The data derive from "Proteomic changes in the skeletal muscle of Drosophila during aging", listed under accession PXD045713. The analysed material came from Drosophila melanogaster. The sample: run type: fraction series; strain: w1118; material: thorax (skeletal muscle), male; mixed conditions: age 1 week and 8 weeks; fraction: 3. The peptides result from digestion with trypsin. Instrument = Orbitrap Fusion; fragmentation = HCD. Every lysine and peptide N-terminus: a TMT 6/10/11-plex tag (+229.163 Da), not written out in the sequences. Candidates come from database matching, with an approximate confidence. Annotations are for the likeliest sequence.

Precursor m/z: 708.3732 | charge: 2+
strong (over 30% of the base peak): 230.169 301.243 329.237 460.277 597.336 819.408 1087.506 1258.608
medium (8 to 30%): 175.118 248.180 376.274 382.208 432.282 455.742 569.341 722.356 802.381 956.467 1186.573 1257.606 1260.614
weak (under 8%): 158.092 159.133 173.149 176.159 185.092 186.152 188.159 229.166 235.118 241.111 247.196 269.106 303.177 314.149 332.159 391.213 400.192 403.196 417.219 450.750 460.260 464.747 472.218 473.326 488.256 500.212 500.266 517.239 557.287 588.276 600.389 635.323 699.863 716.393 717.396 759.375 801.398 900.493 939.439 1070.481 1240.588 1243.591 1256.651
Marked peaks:
m/z 819.408: y8
m/z 230.169: cleaved tag
m/z 460.277: b2
m/z 329.237: b1
m/z 597.336: b3
m/z 301.243: a1
m/z 1087.506: y10
m/z 956.467: y9
m/z 569.341: a3
m/z 175.118: y1
m/z 802.381: y8-NH3
m/z 382.208: b5-H2O 2+
m/z 722.356: y7
m/z 432.282: a2
m/z 455.742: b6-H2O 2+
m/z 500.266: b7 2+
m/z 391.213: b5 2+
m/z 557.287: b8 2+
m/z 269.106: internal-MH
m/z 400.192: y4-NH3
m/z 635.323: y6
m/z 588.276: internal-PSFANA
m/z 235.118: internal-HP
m/z 158.092: y1-NH3
m/z 488.256: y5
m/z 801.398: y8-H2O
m/z 517.239: internal-PSFAN
m/z 403.196: internal-PSFA
m/z 332.159: internal-PSF
m/z 417.219: y4
m/z 699.863: prec-NH3 2+
m/z 1070.481: y10-NH3
m/z 303.177: y3
m/z 314.149: internal-PSF-H2O
m/z 939.439: y9-NH3
m/z 241.111: internal-MH-CO
m/z 185.092: internal-PS
m/z 464.747: b6 2+
Peptide matches:
#1 VMHPSFANAGR (prob. 0.99)
Modified residues: only the fixed ones
Elemental formula: C59[13C]4H99N18[15N]O16S
Precursor mass error: -1.7 ppm
Matched intensity: 77%
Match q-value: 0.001
Organism: Drosophila melanogaster
Observed mass: 1414.732 Da
Order not fixed by the main ion series: A9-G10